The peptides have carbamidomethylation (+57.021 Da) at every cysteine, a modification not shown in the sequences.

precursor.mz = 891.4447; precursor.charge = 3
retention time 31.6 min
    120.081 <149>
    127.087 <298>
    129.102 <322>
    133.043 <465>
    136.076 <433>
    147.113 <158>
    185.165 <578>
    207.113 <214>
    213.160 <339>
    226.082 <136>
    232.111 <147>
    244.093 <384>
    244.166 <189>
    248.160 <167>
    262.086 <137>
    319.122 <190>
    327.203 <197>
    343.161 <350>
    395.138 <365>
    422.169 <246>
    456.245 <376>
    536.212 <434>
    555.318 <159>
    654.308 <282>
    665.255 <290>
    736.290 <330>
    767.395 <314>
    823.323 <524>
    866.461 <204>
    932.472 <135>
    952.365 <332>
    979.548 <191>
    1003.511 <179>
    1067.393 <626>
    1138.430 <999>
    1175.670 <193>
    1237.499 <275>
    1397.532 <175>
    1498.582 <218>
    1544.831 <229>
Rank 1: no confident match

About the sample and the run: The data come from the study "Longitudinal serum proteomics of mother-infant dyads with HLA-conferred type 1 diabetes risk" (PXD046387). The origin of the sample is Homo sapiens. Sample details: material: serum; clinical group: HLA-conferred type 1 diabetes risk; time: time of delivery. Protease used: trypsin. Acquisition: HCD on Q Exactive HF.